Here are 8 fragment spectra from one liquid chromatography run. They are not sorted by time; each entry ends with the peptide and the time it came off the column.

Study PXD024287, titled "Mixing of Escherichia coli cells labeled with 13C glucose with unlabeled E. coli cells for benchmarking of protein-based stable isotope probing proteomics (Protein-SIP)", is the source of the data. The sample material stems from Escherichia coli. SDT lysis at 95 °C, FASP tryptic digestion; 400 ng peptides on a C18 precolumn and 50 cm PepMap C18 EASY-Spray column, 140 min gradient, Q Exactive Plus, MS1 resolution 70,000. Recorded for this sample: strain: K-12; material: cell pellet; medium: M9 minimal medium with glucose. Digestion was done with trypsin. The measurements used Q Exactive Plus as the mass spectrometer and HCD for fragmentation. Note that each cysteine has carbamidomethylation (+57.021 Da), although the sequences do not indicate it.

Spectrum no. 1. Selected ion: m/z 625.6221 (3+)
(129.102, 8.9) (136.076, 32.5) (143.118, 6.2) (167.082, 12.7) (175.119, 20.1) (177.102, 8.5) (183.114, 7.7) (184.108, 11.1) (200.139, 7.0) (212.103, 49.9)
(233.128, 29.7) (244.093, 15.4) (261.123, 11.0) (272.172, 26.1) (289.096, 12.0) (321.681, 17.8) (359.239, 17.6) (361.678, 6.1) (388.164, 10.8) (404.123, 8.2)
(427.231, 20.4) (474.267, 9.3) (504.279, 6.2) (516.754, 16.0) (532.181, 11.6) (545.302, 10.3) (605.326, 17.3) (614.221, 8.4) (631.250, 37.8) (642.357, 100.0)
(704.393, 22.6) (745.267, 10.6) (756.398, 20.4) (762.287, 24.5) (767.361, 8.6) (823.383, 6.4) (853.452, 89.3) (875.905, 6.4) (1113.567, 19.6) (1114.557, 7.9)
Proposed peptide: NECQVMPYPNPADIAR [very high]
Explained peaks:
(129.102, 8.9)[?] (136.076, 32.5)[Imm-Y] (143.118, 6.2)[?] (167.082, 12.7)[?] (175.119, 20.1)[y1] (177.102, 8.5)[?] (183.114, 7.7)[?] (184.108, 11.1)[internal-PN-CO] (200.139, 7.0)[?] (212.103, 49.9)[internal-PN]
(233.128, 29.7)[internal-PY-CO] (244.093, 15.4)[b2] (261.123, 11.0)[internal-PY] (272.172, 26.1)[?] (289.096, 12.0)[internal-CQ] (321.681, 17.8)[y6 2+] (359.239, 17.6)[y3] (361.678, 6.1)[?] (388.164, 10.8)[internal-CQV] (404.123, 8.2)[b3]
(427.231, 20.4)[y8 2+] (474.267, 9.3)[y4] (504.279, 6.2)[?] (516.754, 16.0)[?] (532.181, 11.6)[b4] (545.302, 10.3)[y5] (605.326, 17.3)[?] (614.221, 8.4)[b5-NH3] (631.250, 37.8)[b5] (642.357, 100.0)[y6]
(704.393, 22.6)[?] (745.267, 10.6)[b6-NH3] (756.398, 20.4)[y7] (762.287, 24.5)[b6] (767.361, 8.6)[?] (823.383, 6.4)[?] (853.452, 89.3)[y8] (875.905, 6.4)[?] (1113.567, 19.6)[y10] (1114.557, 7.9)[?]
tR = 78.2 min

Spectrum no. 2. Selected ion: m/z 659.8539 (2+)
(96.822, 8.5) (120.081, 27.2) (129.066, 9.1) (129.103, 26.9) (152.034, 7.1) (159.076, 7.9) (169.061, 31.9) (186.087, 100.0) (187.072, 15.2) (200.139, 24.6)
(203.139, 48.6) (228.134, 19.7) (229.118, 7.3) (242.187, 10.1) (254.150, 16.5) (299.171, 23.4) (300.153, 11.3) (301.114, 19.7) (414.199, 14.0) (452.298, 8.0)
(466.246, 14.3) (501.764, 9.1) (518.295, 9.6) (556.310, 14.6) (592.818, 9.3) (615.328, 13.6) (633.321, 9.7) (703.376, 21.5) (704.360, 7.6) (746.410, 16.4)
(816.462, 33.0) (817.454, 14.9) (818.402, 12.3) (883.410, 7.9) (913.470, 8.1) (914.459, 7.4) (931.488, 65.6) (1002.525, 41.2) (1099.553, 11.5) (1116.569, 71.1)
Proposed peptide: GQLKEFLDANLA [very high]
Explained peaks:
(96.822, 8.5)[?] (120.081, 27.2)[Imm-F] (129.066, 9.1)[?] (129.103, 26.9)[?] (152.034, 7.1)[?] (159.076, 7.9)[internal-DA-CO] (169.061, 31.9)[b2-NH3] (186.087, 100.0)[b2] (187.072, 15.2)[internal-DA] (200.139, 24.6)[internal-NL-CO]
(203.139, 48.6)[y2] (228.134, 19.7)[internal-NL] (229.118, 7.3)[internal-LD] (242.187, 10.1)[internal-LK] (254.150, 16.5)[?] (299.171, 23.4)[b3] (300.153, 11.3)[y3-NH3] (301.114, 19.7)[internal-DAN] (414.199, 14.0)[internal-LDAN] (452.298, 8.0)[?]
(466.246, 14.3)[b8 2+] (501.764, 9.1)[b9 2+] (518.295, 9.6)[internal-LKEF] (556.310, 14.6)[b5] (592.818, 9.3)[?] (615.328, 13.6)[b11 2+] (633.321, 9.7)[?] (703.376, 21.5)[b6] (704.360, 7.6)[?] (746.410, 16.4)[?]
(816.462, 33.0)[b7] (817.454, 14.9)[?] (818.402, 12.3)[?] (883.410, 7.9)[?] (913.470, 8.1)[b8-H2O] (914.459, 7.4)[b8-NH3] (931.488, 65.6)[b8] (1002.525, 41.2)[b9] (1099.553, 11.5)[?] (1116.569, 71.1)[b10]
tR = 84.3 min

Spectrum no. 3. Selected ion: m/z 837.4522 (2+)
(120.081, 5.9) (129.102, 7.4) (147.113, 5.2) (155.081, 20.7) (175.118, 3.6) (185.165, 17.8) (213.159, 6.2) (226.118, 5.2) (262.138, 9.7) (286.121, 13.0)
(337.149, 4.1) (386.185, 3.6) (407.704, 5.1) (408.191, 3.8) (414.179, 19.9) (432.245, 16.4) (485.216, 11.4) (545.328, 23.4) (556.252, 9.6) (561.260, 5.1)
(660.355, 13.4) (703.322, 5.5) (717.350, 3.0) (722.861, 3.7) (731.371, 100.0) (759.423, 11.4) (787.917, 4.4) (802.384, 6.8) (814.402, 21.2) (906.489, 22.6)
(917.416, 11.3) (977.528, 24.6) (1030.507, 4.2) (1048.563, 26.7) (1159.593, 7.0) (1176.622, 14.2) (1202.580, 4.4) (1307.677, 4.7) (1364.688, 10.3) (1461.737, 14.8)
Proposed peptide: VLPGMQAAFVDIGLDK [very high]
Explained peaks:
(120.081, 5.9)[Imm-F] (129.102, 7.4)[y1-H2O] (147.113, 5.2)[y1] (155.081, 20.7)[internal-PG] (175.118, 3.6)[?] (185.165, 17.8)[a2] (213.159, 6.2)[b2] (226.118, 5.2)[?] (262.138, 9.7)[y2] (286.121, 13.0)[internal-PGM]
(337.149, 4.1)[?] (386.185, 3.6)[?] (407.704, 5.1)[?] (408.191, 3.8)[?] (414.179, 19.9)[internal-PGMQ] (432.245, 16.4)[y4] (485.216, 11.4)[internal-PGMQA] (545.328, 23.4)[y5] (556.252, 9.6)[internal-PGMQAA] (561.260, 5.1)[?]
(660.355, 13.4)[y6] (703.322, 5.5)[?] (717.350, 3.0)[?] (722.861, 3.7)[y14-NH3 2+] (731.371, 100.0)[y14 2+] (759.423, 11.4)[y7] (787.917, 4.4)[y15 2+] (802.384, 6.8)[?] (814.402, 21.2)[?] (906.489, 22.6)[y8]
(917.416, 11.3)[?] (977.528, 24.6)[y9] (1030.507, 4.2)[?] (1048.563, 26.7)[y10] (1159.593, 7.0)[y11-NH3] (1176.622, 14.2)[y11] (1202.580, 4.4)[?] (1307.677, 4.7)[?] (1364.688, 10.3)[y13] (1461.737, 14.8)[y14]
Likely co-fragmented peptide: FKMPIITFIDTPGAYPGVGAEER [z=3] - 175.12 y1 | 561.26 y5 | 717.35 y7 | 814.40 y8 | 1202.58 y12
tR = 103.0 min

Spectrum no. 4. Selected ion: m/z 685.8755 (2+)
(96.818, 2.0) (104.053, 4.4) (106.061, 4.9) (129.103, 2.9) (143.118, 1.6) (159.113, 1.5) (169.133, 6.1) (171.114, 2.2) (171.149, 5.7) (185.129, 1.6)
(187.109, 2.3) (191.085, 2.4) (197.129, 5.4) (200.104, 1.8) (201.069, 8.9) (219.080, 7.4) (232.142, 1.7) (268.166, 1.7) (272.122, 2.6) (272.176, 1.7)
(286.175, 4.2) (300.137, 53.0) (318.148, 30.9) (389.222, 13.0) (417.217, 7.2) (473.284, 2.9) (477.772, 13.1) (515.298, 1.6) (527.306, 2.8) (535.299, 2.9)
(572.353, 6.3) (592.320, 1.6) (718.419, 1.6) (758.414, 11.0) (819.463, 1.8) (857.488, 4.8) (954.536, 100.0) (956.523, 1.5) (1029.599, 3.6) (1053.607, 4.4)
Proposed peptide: MSVVPVADVLQGR [very high]
Explained peaks:
(96.818, 2.0)[?] (104.053, 4.4)[Imm-M] (106.061, 4.9)[?] (129.103, 2.9)[?] (143.118, 1.6)[internal-VA-CO] (159.113, 1.5)[internal-SV-CO] (169.133, 6.1)[internal-VP-CO] (171.114, 2.2)[internal-VA] (171.149, 5.7)[?] (185.129, 1.6)[?]
(187.109, 2.3)[internal-SV] (191.085, 2.4)[a2] (197.129, 5.4)[internal-VP] (200.104, 1.8)[?] (201.069, 8.9)[b2-H2O] (219.080, 7.4)[b2] (232.142, 1.7)[y2] (268.166, 1.7)[internal-PVA] (272.122, 2.6)[?] (272.176, 1.7)[?]
(286.175, 4.2)[internal-SVV] (300.137, 53.0)[b3-H2O] (318.148, 30.9)[b3] (389.222, 13.0)[a4] (417.217, 7.2)[b4] (473.284, 2.9)[y4] (477.772, 13.1)[y9 2+] (515.298, 1.6)[?] (527.306, 2.8)[y10 2+] (535.299, 2.9)[?]
(572.353, 6.3)[y5] (592.320, 1.6)[?] (718.419, 1.6)[?] (758.414, 11.0)[y7] (819.463, 1.8)[?] (857.488, 4.8)[y8] (954.536, 100.0)[y9] (956.523, 1.5)[?] (1029.599, 3.6)[?] (1053.607, 4.4)[y10]
Likely co-fragmented peptide: VGDAPITPDFVLK [z=2] - 272.12 b3 | 718.42 y6 | 819.46 y7 | 1029.60 y9
tR = 87.2 min

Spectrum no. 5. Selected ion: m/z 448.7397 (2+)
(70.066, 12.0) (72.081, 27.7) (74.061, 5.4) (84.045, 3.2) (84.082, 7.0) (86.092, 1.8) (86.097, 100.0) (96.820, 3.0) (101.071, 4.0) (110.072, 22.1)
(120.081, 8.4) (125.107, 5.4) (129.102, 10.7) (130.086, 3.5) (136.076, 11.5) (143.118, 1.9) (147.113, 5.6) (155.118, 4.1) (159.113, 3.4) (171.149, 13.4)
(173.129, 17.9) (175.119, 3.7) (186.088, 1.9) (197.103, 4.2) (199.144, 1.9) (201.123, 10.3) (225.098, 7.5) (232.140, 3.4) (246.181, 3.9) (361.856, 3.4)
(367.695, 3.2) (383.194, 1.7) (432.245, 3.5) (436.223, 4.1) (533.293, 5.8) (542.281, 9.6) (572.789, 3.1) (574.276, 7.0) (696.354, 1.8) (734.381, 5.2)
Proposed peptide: LSYTGEVK [very high]
Explained peaks:
(70.066, 12.0)[?] (72.081, 27.7)[Imm-V] (74.061, 5.4)[Imm-T] (84.045, 3.2)[Imm-E-H2O] (84.082, 7.0)[Imm-K-NH3] (86.092, 1.8)[?] (86.097, 100.0)[Imm-L/I] (96.820, 3.0)[?] (101.071, 4.0)[?] (110.072, 22.1)[?]
(120.081, 8.4)[?] (125.107, 5.4)[?] (129.102, 10.7)[y1-H2O] (130.086, 3.5)[y1-NH3] (136.076, 11.5)[Imm-Y] (143.118, 1.9)[?] (147.113, 5.6)[y1] (155.118, 4.1)[?] (159.113, 3.4)[?] (171.149, 13.4)[?]
(173.129, 17.9)[a2] (175.119, 3.7)[?] (186.088, 1.9)[?] (197.103, 4.2)[?] (199.144, 1.9)[?] (201.123, 10.3)[b2] (225.098, 7.5)[?] (232.140, 3.4)[?] (246.181, 3.9)[y2] (361.856, 3.4)[?]
(367.695, 3.2)[?] (383.194, 1.7)[y7-H2O 2+] (432.245, 3.5)[y4] (436.223, 4.1)[?] (533.293, 5.8)[y5] (542.281, 9.6)[?] (572.789, 3.1)[?] (574.276, 7.0)[?] (696.354, 1.8)[y6] (734.381, 5.2)[?]
tR = 45.3 min

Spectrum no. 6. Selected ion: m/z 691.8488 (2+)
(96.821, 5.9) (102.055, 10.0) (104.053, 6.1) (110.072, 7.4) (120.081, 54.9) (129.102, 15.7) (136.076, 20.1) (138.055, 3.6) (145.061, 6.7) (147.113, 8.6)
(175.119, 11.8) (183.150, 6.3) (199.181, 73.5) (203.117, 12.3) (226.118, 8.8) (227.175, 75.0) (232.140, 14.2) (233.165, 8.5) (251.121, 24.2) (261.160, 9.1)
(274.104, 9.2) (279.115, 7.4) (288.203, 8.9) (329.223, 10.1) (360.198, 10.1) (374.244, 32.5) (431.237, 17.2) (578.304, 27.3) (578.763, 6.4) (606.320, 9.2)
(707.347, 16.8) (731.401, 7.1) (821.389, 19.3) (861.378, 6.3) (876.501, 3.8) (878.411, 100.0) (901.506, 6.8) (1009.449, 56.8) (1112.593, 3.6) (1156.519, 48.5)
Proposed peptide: LLFMGNEFAQGR [very high]
Explained peaks:
(96.821, 5.9)[?] (102.055, 10.0)[Imm-E] (104.053, 6.1)[Imm-M] (110.072, 7.4)[?] (120.081, 54.9)[Imm-F] (129.102, 15.7)[?] (136.076, 20.1)[?] (138.055, 3.6)[?] (145.061, 6.7)[?] (147.113, 8.6)[?]
(175.119, 11.8)[y1] (183.150, 6.3)[?] (199.181, 73.5)[a2] (203.117, 12.3)[?] (226.118, 8.8)[?] (227.175, 75.0)[b2] (232.140, 14.2)[y2] (233.165, 8.5)[internal-LF-CO] (251.121, 24.2)[internal-FM-CO] (261.160, 9.1)[internal-LF]
(274.104, 9.2)[?] (279.115, 7.4)[internal-FM] (288.203, 8.9)[?] (329.223, 10.1)[?] (360.198, 10.1)[y3] (374.244, 32.5)[b3] (431.237, 17.2)[y4] (578.304, 27.3)[y5] (578.763, 6.4)[y10 2+] (606.320, 9.2)[?]
(707.347, 16.8)[y6] (731.401, 7.1)[?] (821.389, 19.3)[y7] (861.378, 6.3)[y8-NH3] (876.501, 3.8)[?] (878.411, 100.0)[y8] (901.506, 6.8)[?] (1009.449, 56.8)[y9] (1112.593, 3.6)[?] (1156.519, 48.5)[y10]
tR = 86.7 min

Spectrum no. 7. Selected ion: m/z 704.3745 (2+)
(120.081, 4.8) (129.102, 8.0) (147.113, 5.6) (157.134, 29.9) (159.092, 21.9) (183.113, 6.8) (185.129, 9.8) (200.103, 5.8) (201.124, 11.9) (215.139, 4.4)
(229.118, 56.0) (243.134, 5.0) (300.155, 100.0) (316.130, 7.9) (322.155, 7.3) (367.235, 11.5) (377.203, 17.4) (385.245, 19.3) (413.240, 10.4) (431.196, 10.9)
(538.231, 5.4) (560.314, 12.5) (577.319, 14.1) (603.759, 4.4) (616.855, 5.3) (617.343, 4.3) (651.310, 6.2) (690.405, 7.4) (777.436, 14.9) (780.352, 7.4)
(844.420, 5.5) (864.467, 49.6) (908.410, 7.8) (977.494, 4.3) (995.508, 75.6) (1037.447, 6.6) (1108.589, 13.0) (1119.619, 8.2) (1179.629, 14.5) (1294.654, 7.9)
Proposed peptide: IDAIMSSLSITEK [very high]
Explained peaks:
(120.081, 4.8)[?] (129.102, 8.0)[y1-H2O] (147.113, 5.6)[y1] (157.134, 29.9)[internal-AI-CO] (159.092, 21.9)[?] (183.113, 6.8)[?] (185.129, 9.8)[internal-AI] (200.103, 5.8)[?] (201.124, 11.9)[a2] (215.139, 4.4)[internal-IT]
(229.118, 56.0)[b2] (243.134, 5.0)[?] (300.155, 100.0)[b3] (316.130, 7.9)[?] (322.155, 7.3)[?] (367.235, 11.5)[?] (377.203, 17.4)[y3] (385.245, 19.3)[a4] (413.240, 10.4)[b4] (431.196, 10.9)[internal-DAIM]
(538.231, 5.4)[?] (560.314, 12.5)[?] (577.319, 14.1)[y5] (603.759, 4.4)[?] (616.855, 5.3)[?] (617.343, 4.3)[?] (651.310, 6.2)[?] (690.405, 7.4)[y6] (777.436, 14.9)[y7] (780.352, 7.4)[?]
(844.420, 5.5)[?] (864.467, 49.6)[y8] (908.410, 7.8)[?] (977.494, 4.3)[y9-H2O] (995.508, 75.6)[y9] (1037.447, 6.6)[?] (1108.589, 13.0)[y10] (1119.619, 8.2)[?] (1179.629, 14.5)[y11] (1294.654, 7.9)[y12]
tR = 83.9 min

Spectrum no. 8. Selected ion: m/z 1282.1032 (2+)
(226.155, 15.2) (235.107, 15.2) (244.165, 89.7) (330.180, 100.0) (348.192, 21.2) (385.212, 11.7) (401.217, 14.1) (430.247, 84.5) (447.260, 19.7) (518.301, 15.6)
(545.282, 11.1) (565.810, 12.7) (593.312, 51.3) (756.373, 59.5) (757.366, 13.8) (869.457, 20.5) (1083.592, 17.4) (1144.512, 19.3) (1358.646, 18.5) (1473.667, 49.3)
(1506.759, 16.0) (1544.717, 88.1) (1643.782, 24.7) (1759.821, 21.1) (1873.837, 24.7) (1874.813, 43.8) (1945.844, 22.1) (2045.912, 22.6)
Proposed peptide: FSLVATADDVADCDTLIYYWPK [very high]
Explained peaks:
(226.155, 15.2)[y2-H2O] (235.107, 15.2)[b2] (244.165, 89.7)[y2] (330.180, 100.0)[b3-H2O] (348.192, 21.2)[b3] (385.212, 11.7)[?] (401.217, 14.1)[?] (430.247, 84.5)[y3] (447.260, 19.7)[b4] (518.301, 15.6)[b5]
(545.282, 11.1)[?] (565.810, 12.7)[?] (593.312, 51.3)[y4] (756.373, 59.5)[y5] (757.366, 13.8)[?] (869.457, 20.5)[y6] (1083.592, 17.4)[y8] (1144.512, 19.3)[?] (1358.646, 18.5)[y10] (1473.667, 49.3)[y11]
(1506.759, 16.0)[?] (1544.717, 88.1)[y12] (1643.782, 24.7)[y13] (1759.821, 21.1)[?] (1873.837, 24.7)[y15] (1874.813, 43.8)[?] (1945.844, 22.1)[?] (2045.912, 22.6)[y17]
tR = 116.6 min